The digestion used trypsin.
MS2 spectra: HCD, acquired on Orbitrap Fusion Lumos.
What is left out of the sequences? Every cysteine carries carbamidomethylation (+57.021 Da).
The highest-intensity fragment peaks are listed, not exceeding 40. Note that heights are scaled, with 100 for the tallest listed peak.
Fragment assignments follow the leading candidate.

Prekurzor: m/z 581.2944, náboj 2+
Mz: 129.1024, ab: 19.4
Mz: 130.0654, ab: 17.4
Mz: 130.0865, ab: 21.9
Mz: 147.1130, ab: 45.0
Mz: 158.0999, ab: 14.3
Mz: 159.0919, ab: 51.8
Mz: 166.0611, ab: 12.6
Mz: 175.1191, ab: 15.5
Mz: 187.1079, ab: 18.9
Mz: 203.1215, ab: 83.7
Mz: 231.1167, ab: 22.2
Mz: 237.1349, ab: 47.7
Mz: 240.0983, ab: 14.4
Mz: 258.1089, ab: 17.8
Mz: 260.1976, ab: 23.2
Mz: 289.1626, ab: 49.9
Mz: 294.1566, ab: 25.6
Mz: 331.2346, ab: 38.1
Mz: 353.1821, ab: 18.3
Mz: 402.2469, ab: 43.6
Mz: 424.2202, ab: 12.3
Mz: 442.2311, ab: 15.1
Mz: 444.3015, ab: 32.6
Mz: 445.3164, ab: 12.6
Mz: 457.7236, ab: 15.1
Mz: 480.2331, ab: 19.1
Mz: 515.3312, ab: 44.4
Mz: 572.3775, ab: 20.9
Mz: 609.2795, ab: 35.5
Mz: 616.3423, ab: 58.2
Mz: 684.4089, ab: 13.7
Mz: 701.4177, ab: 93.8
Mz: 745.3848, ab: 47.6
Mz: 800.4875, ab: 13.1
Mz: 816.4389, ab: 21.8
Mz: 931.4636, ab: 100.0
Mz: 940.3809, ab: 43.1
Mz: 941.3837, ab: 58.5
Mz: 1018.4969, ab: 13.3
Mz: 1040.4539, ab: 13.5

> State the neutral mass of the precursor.
1160.574 Da, i.e. (m/z − 1.00728) × 2.

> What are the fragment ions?
y1 +R = 175.1191 | y6 = 616.3423 | y7 +E = 745.3848 | y8 +W = 931.4636 | b2 +MV = 231.1167 | y8-NH3++ = 457.7236 | a2 = 203.1215 | immonium W = 159.0919

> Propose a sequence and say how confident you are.
MVWEGDGVIR
How sure: fairly confident, 90%

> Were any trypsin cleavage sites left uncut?
No site was missed.

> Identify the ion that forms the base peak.
m/z 931.4636 is assigned as y8, that is, the last 8 residues (WEGDGVIR), charge 1+.

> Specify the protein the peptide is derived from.
Nucleoside diphosphate kinase III, chloroplastic/mitochondrial (NDPK3, O49203), residues 160 to 169; number of other genes with the same peptide: 2.

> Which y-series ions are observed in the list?
y1, y6, y7 and y8.